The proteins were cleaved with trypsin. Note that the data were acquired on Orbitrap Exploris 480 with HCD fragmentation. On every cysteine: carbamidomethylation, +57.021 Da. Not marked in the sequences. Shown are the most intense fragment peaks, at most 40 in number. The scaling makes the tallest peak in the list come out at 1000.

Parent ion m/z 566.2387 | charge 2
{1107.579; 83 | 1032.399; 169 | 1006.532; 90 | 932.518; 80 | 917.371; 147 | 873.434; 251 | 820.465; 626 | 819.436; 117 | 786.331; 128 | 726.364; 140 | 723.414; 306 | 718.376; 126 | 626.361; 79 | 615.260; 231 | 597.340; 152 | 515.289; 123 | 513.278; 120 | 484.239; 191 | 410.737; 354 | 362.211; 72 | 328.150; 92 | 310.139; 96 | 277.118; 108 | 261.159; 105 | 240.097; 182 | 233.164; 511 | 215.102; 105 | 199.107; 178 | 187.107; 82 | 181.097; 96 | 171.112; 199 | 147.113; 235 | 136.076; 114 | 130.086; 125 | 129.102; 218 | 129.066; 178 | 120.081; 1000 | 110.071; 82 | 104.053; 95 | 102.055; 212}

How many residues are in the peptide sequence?
Residue count: 9.

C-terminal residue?
Lysine [K].

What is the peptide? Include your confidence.
VDMSEYMEK, probability 99%

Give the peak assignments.
y1 147.113
y1-H2O 129.102
immonium E 102.055
y8 1032.399
y7 917.371
y6 786.331
y1-NH3 130.086
immonium Y 136.076
y4-NH3 2+ 277.118
b2 215.102
immonium M 104.053
a2 187.107
Looks chimeric with: FLPTETGEPPLGHATK/3 at m/z 565.63, with b2 261.159, y5 513.278, y6 626.361, y7 723.414, y8 820.465, y10 1006.532, y11 1107.579